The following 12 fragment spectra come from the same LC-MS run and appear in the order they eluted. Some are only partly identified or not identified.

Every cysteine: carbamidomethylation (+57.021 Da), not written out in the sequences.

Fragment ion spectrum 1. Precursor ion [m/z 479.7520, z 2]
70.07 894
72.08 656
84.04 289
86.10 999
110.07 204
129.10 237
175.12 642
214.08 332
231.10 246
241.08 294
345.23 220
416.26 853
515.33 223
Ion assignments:
y1 +R: 175.12
y3 +LG: 345.23
y4 +A: 416.26
y5 +V: 515.33
b2-H2O: 241.08
a2: 231.10
V immonium: 72.08
E-H2O immonium: 84.04
L/I immonium: 86.10
Assignment: EEGGAVALGR
Match confidence: 0.90

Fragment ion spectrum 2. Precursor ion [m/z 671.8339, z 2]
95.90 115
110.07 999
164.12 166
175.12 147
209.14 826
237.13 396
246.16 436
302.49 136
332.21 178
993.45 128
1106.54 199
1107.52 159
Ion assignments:
y1 +R: 175.12
y2 +A: 246.16
y9: 993.45
y10 +I: 1106.54
b2 +HV: 237.13
b3-H2O: 332.21
a2: 209.14
H immonium: 110.07
Assignment: HVISSLETDDAR
Match confidence: 0.90

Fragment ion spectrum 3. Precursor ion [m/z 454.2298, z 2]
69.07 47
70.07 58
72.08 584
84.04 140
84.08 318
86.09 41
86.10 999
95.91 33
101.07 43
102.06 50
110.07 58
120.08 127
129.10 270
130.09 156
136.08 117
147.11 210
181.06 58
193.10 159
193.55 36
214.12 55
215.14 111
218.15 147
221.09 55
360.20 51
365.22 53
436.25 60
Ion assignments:
y1 +K: 147.11
y2 +A: 218.15
y3 +F: 365.22
y4 +A: 436.25
y1-H2O: 129.10
y1-NH3: 130.09
a1: 101.07
V immonium: 72.08
E-H2O immonium: 84.04
K-NH3 immonium: 84.08
E immonium: 102.06
F immonium: 120.08
Assignment: QDVEAFAK
Match confidence: 0.99

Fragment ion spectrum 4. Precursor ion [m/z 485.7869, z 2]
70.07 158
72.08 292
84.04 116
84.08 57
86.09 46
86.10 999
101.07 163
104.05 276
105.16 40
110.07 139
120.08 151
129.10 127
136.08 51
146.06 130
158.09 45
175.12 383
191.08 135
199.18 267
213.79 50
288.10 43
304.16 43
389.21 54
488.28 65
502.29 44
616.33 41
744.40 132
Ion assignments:
y1 +R: 175.12
y2 +E: 304.16
y4 +AL: 488.28
y5 +Q: 616.33
y6 +Q: 744.40
y1-NH3: 158.09
a2: 199.18
E-H2O immonium: 84.04
L/I immonium: 86.10
Q immonium: 101.07
Assignment: LLQQALER
Match confidence: 0.99

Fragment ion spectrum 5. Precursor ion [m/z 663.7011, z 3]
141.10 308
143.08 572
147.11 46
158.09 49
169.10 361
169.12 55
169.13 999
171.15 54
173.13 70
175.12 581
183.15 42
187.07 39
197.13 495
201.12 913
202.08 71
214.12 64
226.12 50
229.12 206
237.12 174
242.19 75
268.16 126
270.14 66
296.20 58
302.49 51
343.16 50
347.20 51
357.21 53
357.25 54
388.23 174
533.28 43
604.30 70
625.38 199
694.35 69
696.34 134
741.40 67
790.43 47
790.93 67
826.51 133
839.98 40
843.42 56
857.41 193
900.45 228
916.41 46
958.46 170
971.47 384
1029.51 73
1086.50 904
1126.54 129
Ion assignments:
y1 +R: 175.12
y5: 625.38
y14 2+: 790.43
b2 +AA: 143.08
b3 +A: 214.12
y1-NH3: 158.09
y14 2+ M+1: 790.93
Assignment: AAAPVVGEVVAERDVHLTR
Match confidence: 0.90

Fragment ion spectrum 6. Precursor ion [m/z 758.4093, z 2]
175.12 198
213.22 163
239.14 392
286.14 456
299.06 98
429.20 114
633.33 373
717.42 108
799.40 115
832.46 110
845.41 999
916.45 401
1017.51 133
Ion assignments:
y1 +R: 175.12
y7: 717.42
y8 +D: 832.46
b4: 429.20
b7 +RVD: 799.40
Assignment: LDAERVDVTALASR
Match confidence: 0.90

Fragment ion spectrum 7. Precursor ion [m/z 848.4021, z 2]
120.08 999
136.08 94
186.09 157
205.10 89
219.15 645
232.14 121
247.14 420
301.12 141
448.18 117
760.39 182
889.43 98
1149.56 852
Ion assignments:
y2 +GR: 232.14
y7: 760.39
y8 +E: 889.43
y10 +PY: 1149.56
b2 +VF: 247.14
a2: 219.15
int(GQ): 186.09
int(FG): 205.10
int(GQD): 301.12
int(FGQD): 448.18
F immonium: 120.08
Y immonium: 136.08
Assignment: VFGQDPYENSDVLGR
Match confidence: 0.90

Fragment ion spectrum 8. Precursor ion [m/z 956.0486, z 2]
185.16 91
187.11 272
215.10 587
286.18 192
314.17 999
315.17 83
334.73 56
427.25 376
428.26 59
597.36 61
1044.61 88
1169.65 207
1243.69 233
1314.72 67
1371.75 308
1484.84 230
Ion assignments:
y10: 1044.61
y13 +GAA: 1243.69
y14 +A: 1314.72
y15 +G: 1371.75
y16 +I: 1484.84
b2 +DV: 215.10
b3 +V: 314.17
b4 +I: 427.25
b6 +IG: 597.36
y12-NH3: 1169.65
a2: 187.11
a3: 286.18
Assignment: DVVIIGAGAAGLTAANELKK
Match confidence: 0.90

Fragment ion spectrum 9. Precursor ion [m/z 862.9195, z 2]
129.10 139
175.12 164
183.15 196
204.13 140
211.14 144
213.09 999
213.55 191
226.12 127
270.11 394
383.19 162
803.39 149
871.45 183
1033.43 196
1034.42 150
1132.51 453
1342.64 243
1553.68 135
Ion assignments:
y1 +R: 175.12
y7: 803.39
y9 +DD: 1033.43
y10 +V: 1132.51
y12 +PL: 1342.64
b4: 383.19
int(GPD): 270.11
Assignment: LGPDPLVDDLAEGEER
Match confidence: 0.90

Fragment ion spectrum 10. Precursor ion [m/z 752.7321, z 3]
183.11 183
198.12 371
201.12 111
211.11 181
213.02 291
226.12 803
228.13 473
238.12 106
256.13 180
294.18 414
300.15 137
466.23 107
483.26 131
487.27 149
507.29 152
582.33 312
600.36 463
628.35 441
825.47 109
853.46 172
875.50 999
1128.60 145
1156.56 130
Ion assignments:
y2 +FK: 294.18
y4 +NV: 507.29
y8: 875.50
b2 +IN: 228.13
b11: 1156.56
b2-NH3: 211.11
int(PGT): 256.13
int(PGTIN): 483.26
int(PGTINV): 582.33
int(PGRGFL): 628.35
Assignment: INGEDPGRGFLPQPGTINVFK
Match confidence: 0.90

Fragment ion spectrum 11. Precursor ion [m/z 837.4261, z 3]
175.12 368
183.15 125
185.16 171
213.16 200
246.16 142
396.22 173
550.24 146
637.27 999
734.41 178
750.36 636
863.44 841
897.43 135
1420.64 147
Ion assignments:
y1 +R: 175.12
y2 +A: 246.16
y5 +CGS: 550.24
y6 +S: 637.27
y7 +L: 750.36
y8 +L: 863.44
b4: 396.22
b7 +PIQ: 734.41
a2: 183.15
Assignment: LPNAPIQIEVDDDGGILLSCGSAR
Match confidence: 0.90

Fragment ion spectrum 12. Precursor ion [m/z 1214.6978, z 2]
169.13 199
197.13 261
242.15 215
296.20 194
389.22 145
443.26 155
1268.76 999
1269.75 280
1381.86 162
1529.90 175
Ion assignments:
y13: 1268.76
y14 +L: 1381.86
b3 +GAL: 242.15
b4 +F: 389.22
int(PV-CO): 169.13
int(PV): 197.13
int(PVV): 296.20
int(PVVF): 443.26
Assignment: GALFDTPVVFLPQSAILGTGVVVK
Match confidence: 0.60
Next best: other (prob. 0.40)

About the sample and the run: The origin of the sample is Microbacterium sp. LEw-1055. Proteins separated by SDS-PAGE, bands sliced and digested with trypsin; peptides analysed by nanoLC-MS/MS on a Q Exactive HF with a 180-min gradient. Sample details: strain: Viu22. The proteins underwent trypsin digestion. Note that the instrument was Q Exactive HF.